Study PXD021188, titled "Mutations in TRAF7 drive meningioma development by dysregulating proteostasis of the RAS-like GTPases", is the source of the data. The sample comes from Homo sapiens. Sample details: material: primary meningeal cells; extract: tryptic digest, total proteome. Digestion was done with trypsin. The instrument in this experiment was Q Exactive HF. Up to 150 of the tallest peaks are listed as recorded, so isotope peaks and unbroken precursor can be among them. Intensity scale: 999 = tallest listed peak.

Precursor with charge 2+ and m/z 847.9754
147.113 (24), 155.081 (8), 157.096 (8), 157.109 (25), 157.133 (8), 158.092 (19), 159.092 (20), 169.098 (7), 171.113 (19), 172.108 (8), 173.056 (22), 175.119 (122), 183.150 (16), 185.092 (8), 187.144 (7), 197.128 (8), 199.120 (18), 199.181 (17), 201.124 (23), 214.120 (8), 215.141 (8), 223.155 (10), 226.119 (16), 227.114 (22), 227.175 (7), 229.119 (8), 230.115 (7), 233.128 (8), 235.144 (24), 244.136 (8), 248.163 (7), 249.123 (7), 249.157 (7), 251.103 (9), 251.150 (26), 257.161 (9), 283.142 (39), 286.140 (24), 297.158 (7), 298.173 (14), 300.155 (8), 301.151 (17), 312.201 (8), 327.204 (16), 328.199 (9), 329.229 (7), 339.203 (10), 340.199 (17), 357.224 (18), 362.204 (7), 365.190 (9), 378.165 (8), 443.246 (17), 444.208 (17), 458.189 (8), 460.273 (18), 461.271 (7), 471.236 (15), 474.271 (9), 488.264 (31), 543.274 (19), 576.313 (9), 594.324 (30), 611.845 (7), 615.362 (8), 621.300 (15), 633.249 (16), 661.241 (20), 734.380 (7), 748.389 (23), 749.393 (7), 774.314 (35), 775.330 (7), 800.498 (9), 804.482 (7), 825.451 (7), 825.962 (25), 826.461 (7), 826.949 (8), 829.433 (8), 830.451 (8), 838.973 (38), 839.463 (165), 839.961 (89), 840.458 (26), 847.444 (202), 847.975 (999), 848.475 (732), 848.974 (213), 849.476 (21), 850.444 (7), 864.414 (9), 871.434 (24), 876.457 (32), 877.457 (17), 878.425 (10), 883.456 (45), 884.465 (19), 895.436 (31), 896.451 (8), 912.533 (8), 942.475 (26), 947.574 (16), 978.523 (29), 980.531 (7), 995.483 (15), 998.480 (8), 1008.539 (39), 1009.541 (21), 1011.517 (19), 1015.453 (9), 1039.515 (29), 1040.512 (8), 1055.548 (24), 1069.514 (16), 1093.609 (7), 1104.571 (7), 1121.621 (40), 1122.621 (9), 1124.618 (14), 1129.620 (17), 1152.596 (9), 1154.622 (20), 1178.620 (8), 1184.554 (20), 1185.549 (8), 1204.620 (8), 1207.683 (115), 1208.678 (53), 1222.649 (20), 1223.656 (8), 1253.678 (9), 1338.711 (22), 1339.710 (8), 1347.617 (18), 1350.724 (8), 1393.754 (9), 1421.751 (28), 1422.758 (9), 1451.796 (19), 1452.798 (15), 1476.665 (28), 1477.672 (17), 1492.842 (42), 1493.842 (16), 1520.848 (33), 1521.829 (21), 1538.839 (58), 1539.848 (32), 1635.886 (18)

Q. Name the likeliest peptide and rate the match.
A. RSLMPYFLLTQAVR
Probability: 99%

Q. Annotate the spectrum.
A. 847.98 parent 2+; 848.48 parent 2+ 13C; 848.97 parent 2+ 13C2; 839.46 parent-NH3 2+; 175.12 y1; 1207.68 y10; 839.96 parent-NH3 2+ 13C; 1538.84 y13; 1208.68 y10 13C; 1492.84 a13; 1121.62 b9; 283.14 internal TQA-H2O; 1008.54 b8; 838.97 parent-H2O 2+; 1520.85 b13; 1539.85 y13 13C; 488.26 b4; 895.44 b7; 1421.75 b12; 840.46 parent-NH3 2+ 13C2; 157.11 y1-H2O; 748.39 b6; 201.12 internal SL; 1338.71 y11; 227.11 b2-NH3; 1521.83 y13-NH3; 849.48 parent 2+ 13C3; 1009.54 b8 13C; 1222.65 b10; 171.11 internal AV; 1451.80 y12; 158.09 y1-NH3; 460.27 a4; 357.22 b3; 340.20 b3-NH3; 199.18 internal LL-CO; 301.15 internal TQA; 947.57 y8; 1493.84 a13 13C; 471.24 b4-NH3; 1452.80 y12 13C; 878.43 b7-NH3; 1422.76 b12 13C; 328.20 y3-NH3; 1122.62 b9 13C; 800.50 y7; 257.16 y2-NH3; 1223.66 b10 13C; 1350.72 b11; 197.13 internal LT-H2O; 244.14 b2; 1339.71 y11 13C; 215.14 internal LT; 980.53 a8; 227.18 internal LL; 611.85 b10 2+; 749.39 b6 13C; 230.12 internal TQ; 187.14 internal LT-CO; 1104.57 b9-NH3; 1093.61 y9-NH3; 329.23 a3

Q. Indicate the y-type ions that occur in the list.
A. y1, y7, y8, y10, y11, y12 and y13.

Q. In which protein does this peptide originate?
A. 26S proteasome non-ATPase regulatory subunit 3 (PSMD3, O43242), residues 355 to 368.